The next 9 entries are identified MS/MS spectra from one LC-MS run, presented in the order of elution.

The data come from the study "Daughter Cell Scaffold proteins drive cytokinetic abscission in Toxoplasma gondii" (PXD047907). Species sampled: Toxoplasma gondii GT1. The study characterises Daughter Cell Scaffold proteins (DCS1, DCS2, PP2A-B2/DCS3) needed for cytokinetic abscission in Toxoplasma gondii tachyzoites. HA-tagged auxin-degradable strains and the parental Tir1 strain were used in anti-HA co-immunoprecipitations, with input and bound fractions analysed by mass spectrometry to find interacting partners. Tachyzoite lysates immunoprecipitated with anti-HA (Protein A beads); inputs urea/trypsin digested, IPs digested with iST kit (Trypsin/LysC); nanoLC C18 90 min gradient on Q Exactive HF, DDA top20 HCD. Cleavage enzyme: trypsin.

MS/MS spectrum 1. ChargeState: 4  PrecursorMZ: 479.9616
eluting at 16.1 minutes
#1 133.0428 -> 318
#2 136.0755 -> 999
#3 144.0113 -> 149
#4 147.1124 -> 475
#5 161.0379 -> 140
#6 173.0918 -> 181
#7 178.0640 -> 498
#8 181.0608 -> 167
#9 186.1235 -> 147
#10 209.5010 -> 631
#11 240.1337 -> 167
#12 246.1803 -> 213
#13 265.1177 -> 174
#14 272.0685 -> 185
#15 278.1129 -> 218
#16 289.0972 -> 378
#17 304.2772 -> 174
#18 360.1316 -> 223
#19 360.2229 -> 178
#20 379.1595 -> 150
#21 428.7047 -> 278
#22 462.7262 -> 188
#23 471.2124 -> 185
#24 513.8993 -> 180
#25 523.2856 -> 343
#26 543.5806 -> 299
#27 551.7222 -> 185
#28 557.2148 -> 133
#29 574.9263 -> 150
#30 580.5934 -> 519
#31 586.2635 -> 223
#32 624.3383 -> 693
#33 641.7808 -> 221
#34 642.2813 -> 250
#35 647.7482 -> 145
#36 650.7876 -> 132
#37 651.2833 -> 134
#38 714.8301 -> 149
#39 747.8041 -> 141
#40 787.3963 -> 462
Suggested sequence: C(+57.02)QAEKEC(+57.02)SHYTYNVK (confidence 99%)
Marked peaks: 133.0428 [a1], 136.0755 [Imm-Y], 147.1124 [y1], 246.1803 [y2], 265.1177 [internal YT], 272.0685 [b2-NH3], 278.1129 [internal YN], 289.0972 [b2], 360.1316 [b3], 360.2229 [y3], 379.1595 [internal TYN], 462.7262 [y7^2], 523.2856 [y4], 543.5806 [y13^3], 557.2148 [b9-NH3^2], 586.2635 [y9^2], 624.3383 [y5], 641.7808 [y10-H2O^2], 642.2813 [y10-H2O^2 M+1], 650.7876 [y10^2], 651.2833 [y10^2 M+1], 714.8301 [y11^2], 787.3963 [y6]

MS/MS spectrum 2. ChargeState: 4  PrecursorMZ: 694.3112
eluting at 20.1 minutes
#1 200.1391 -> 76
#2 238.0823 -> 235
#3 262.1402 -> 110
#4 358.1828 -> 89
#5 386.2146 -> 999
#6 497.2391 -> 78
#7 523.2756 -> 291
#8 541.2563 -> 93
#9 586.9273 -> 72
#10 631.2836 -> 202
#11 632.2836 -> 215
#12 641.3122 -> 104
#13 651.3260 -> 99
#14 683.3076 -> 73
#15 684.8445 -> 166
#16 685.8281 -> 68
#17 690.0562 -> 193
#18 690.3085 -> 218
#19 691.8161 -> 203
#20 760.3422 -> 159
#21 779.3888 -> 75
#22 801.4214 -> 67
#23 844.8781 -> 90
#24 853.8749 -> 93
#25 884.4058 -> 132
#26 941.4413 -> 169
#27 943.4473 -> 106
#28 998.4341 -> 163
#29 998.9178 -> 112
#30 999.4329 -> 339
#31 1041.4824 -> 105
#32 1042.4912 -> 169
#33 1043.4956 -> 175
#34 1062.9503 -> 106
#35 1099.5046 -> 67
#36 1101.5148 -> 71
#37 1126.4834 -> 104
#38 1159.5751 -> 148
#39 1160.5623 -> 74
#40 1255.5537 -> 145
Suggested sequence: SRNPWNEDQQHGGLSC(+57.02)EQQHPGGR (confidence 90%)
Marked peaks: 262.1402 [y5^2], 358.1828 [b3], 386.2146 [y4], 523.2756 [y5], 641.3122 [b5], 651.3260 [y6], 683.3076 [y13-NH3^2], 690.0562 [parent-NH3^4], 690.3085 [parent-NH3^4 M+1], 691.8161 [y13^2], 760.3422 [y14^2], 779.3888 [y7], 844.8781 [b15-H2O^2], 853.8749 [b15^2], 884.4058 [b7], 998.4341 [b17^2], 999.4329 [b8], 1126.4834 [b19^2], 1255.5537 [b10]

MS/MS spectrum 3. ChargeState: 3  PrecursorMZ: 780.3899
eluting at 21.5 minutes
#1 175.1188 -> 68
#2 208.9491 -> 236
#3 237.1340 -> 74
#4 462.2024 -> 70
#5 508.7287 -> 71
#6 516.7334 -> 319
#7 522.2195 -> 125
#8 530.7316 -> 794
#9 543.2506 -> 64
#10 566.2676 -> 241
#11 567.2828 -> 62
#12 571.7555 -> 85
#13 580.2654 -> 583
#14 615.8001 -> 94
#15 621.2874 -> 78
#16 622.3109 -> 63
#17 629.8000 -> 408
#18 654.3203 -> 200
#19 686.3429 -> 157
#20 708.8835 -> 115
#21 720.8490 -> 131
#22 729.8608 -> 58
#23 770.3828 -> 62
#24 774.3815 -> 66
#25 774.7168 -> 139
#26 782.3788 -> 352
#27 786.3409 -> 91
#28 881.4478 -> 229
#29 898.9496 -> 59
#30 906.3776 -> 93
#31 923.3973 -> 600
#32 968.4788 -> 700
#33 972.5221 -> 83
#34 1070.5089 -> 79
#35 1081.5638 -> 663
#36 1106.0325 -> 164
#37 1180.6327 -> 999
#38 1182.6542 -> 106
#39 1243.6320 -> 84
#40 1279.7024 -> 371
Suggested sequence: KANNDNEHHVVLSVQSYQTR (confidence 99%)
Marked peaks: 175.1188 [y1], 237.1340 [internal HV], 462.2024 [b8^2], 522.2195 [b9-NH3^2], 530.7316 [b9^2], 543.2506 [b5], 567.2828 [y4], 571.7555 [b10-NH3^2], 580.2654 [b10^2], 621.2874 [b11-NH3^2], 629.8000 [b11^2], 654.3203 [y5], 686.3429 [b12^2], 708.8835 [y12^2], 720.8490 [b13-H2O^2], 729.8608 [b13^2], 770.3828 [b14-H2O^2], 774.3815 [parent-H2O^3], 774.7168 [parent-NH3^3], 782.3788 [y6], 786.3409 [b7], 881.4478 [y7], 898.9496 [y15^2], 906.3776 [b8-NH3], 923.3973 [b8], 968.4788 [y8], 1070.5089 [y18^2], 1081.5638 [y9], 1106.0325 [y19^2], 1180.6327 [y10], 1279.7024 [y11]

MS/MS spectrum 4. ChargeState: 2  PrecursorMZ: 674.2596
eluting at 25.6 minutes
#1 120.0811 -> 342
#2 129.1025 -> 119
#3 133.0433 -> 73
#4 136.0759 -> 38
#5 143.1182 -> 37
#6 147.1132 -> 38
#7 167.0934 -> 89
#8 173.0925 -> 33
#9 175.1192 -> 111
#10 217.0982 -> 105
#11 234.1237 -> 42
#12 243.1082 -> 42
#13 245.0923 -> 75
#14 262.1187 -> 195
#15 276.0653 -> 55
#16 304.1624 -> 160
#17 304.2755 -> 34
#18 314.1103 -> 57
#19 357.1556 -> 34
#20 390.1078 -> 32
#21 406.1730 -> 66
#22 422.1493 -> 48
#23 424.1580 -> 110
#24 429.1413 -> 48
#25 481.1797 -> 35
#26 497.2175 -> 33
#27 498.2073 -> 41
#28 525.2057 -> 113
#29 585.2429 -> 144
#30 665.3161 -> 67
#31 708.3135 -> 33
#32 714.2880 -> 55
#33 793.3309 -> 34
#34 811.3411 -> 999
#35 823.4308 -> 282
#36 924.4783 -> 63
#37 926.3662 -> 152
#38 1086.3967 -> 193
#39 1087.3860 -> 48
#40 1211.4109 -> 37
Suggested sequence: FNC(+57.02)DPESC(+57.02)YR (confidence 99%)
Marked peaks: 120.0811 [Imm-F], 133.0433 [Imm-C(cam)], 136.0759 [Imm-Y], 175.1192 [y1], 234.1237 [a2], 245.0923 [b2-NH3], 262.1187 [b2], 276.0653 [internal C(+57.02)D], 390.1078 [internal NC(+57.02)D], 406.1730 [y6^2], 422.1493 [b3], 498.2073 [y3], 585.2429 [y4], 714.2880 [y5], 793.3309 [y6-H2O], 811.3411 [y6], 926.3662 [y7], 1086.3967 [y8]

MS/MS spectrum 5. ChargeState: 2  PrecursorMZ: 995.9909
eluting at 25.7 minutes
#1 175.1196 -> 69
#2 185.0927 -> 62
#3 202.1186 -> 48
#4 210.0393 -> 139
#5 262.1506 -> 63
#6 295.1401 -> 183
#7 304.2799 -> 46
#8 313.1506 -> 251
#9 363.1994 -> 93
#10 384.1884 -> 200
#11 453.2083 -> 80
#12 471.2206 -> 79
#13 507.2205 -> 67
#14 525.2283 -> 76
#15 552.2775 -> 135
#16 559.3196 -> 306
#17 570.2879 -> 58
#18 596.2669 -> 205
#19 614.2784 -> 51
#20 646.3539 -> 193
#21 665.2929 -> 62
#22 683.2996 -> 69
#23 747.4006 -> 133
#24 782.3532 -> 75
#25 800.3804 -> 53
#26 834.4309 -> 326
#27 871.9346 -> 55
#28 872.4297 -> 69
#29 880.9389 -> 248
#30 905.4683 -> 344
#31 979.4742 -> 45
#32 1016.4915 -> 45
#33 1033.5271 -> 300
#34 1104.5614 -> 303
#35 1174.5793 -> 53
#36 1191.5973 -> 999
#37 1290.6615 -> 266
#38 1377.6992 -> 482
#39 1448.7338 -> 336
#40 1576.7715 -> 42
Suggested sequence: ETPSQASVSAQASTSPVTSR (confidence 99%)
Marked peaks: 175.1196 [y1], 185.0927 [internal PS], 262.1506 [y2], 295.1401 [internal PSQ-H2O], 313.1506 [internal PSQ], 363.1994 [y3], 384.1884 [internal PSQA], 471.2206 [internal PSQAS], 525.2283 [b5-H2O], 559.3196 [y5], 570.2879 [internal PSQASV], 596.2669 [b6-H2O], 614.2784 [b6], 646.3539 [y6], 683.2996 [b7-H2O], 747.4006 [y7], 800.3804 [b8], 834.4309 [y8], 871.9346 [y18-H2O^2], 872.4297 [y18-NH3^2], 880.9389 [y18^2], 905.4683 [y9], 1016.4915 [y10-NH3], 1033.5271 [y10], 1104.5614 [y11], 1174.5793 [y12-NH3], 1191.5973 [y12], 1290.6615 [y13], 1377.6992 [y14], 1448.7338 [y15]

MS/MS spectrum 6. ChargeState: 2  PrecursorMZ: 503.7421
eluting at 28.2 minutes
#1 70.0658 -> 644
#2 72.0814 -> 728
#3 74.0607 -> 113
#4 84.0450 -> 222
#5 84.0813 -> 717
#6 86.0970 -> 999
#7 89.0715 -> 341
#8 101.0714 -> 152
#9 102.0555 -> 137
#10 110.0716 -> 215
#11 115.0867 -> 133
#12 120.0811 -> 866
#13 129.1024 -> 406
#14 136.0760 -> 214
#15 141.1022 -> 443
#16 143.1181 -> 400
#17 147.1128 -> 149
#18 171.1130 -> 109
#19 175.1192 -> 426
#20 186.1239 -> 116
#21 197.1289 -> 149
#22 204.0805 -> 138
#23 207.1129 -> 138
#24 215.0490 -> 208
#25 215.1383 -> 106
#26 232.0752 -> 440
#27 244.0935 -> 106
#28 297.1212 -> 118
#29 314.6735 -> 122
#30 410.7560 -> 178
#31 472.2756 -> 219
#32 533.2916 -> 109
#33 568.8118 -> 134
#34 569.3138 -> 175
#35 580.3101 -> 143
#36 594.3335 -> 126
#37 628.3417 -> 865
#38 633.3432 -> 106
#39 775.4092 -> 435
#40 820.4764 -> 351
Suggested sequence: AC(+57.02)FPENLR (confidence 90%)
Marked peaks: 70.0658 [Imm-P], 84.0450 [Imm-E-H2O], 86.0970 [Imm-L/I], 102.0555 [Imm-E], 120.0811 [Imm-F], 175.1192 [y1], 204.0805 [a2], 232.0752 [b2], 244.0935 [internal EN], 314.6735 [y5^2], 628.3417 [y5], 775.4092 [y6]

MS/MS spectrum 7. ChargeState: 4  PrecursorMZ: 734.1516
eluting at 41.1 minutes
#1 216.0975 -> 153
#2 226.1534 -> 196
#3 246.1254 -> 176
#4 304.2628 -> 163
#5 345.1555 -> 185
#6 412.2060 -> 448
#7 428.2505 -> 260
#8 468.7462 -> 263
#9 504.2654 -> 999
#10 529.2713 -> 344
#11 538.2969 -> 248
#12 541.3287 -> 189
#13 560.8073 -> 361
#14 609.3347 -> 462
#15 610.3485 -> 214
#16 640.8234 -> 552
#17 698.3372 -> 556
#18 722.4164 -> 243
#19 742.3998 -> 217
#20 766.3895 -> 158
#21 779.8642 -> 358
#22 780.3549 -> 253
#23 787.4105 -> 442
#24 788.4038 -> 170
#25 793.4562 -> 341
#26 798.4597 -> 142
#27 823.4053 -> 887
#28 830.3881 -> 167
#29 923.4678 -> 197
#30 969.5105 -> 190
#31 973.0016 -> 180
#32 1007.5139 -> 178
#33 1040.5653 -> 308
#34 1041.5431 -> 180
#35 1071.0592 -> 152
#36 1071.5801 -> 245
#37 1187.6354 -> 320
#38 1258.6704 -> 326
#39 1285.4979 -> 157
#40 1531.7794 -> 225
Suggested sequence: ALPKPNTAPVVTNVC(+57.02)LAFANIC(+57.02)IGHKK (confidence 90%)
Marked peaks: 345.1555 [internal C(+57.02)LA], 428.2505 [y7^2], 538.2969 [internal PKPNT], 609.3347 [internal PKPNTA], 722.4164 [b7], 742.3998 [y6], 766.3895 [y13^2], 793.4562 [b8], 923.4678 [y16^2], 969.5105 [y8], 973.0016 [y17^2], 1040.5653 [y9], 1071.0592 [y19^2], 1187.6354 [y10], 1258.6704 [y11], 1531.7794 [y13]

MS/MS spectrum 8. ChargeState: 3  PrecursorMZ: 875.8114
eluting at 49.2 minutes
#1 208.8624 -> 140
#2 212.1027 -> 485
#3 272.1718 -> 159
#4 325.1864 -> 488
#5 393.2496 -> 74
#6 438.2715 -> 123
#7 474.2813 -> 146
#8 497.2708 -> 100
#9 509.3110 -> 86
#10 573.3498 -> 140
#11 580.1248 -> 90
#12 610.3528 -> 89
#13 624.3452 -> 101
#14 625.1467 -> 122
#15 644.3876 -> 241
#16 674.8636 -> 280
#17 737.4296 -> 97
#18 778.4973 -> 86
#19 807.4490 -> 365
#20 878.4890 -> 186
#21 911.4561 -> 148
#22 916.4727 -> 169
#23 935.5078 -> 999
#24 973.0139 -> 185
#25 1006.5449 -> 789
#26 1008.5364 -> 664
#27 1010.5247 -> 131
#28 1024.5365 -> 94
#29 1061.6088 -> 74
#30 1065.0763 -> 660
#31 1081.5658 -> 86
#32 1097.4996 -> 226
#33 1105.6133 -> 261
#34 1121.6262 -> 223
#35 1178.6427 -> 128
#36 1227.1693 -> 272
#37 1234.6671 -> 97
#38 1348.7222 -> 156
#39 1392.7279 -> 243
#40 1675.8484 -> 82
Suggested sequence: ATPNLIAIRPADGTEVAGAYAVWLR (confidence 99%)
Marked peaks: 212.1027 [internal PN], 325.1864 [internal PNL], 438.2715 [internal PNLI], 474.2813 [y3], 497.2708 [b5], 509.3110 [internal PNLIA], 573.3498 [y4], 610.3528 [b6], 644.3876 [y5], 807.4490 [y6], 878.4890 [y7], 916.4727 [y17^2], 935.5078 [y8], 973.0139 [y18^2], 1006.5449 [y9], 1008.5364 [y19^2], 1065.0763 [y20^2], 1105.6133 [y10], 1121.6262 [y21^2], 1178.6427 [y22^2], 1227.1693 [y23^2], 1234.6671 [y11], 1392.7279 [y13], 1675.8484 [y16]

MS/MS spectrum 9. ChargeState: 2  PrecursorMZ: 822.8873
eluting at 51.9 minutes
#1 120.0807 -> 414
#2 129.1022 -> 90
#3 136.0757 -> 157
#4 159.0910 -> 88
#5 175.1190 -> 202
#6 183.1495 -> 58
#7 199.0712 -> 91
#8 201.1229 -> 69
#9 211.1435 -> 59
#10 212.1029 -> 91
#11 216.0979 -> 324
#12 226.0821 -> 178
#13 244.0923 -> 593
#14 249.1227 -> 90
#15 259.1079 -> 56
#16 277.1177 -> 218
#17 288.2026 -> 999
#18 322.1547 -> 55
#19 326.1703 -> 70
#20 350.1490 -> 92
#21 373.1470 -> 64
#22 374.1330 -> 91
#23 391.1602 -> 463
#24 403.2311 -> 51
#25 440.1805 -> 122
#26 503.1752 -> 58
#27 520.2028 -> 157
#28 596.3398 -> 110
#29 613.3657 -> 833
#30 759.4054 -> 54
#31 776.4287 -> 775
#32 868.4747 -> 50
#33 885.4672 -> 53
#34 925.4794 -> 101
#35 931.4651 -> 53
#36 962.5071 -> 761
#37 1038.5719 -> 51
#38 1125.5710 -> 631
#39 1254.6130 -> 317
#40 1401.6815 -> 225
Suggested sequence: NEFEYWYPLDLR (confidence 99%)
Marked peaks: 120.0807 [Imm-F], 136.0757 [Imm-Y], 159.0910 [Imm-W], 175.1190 [y1], 183.1495 [internal PL-CO], 211.1435 [internal PL], 216.0979 [a2], 226.0821 [b2-H2O], 244.0923 [b2], 249.1227 [internal EF-CO], 259.1079 [internal EF-H2O], 277.1177 [internal EF], 288.2026 [y2], 322.1547 [internal YW-CO], 326.1703 [internal PLD], 350.1490 [internal YW], 373.1470 [b3-H2O], 374.1330 [b3-NH3], 391.1602 [b3], 403.2311 [y3], 440.1805 [internal FEY], 503.1752 [b4-NH3], 520.2028 [b4], 596.3398 [y5-NH3], 613.3657 [y5], 759.4054 [y6-NH3], 776.4287 [y6], 962.5071 [y7], 1125.5710 [y8], 1254.6130 [y9], 1401.6815 [y10]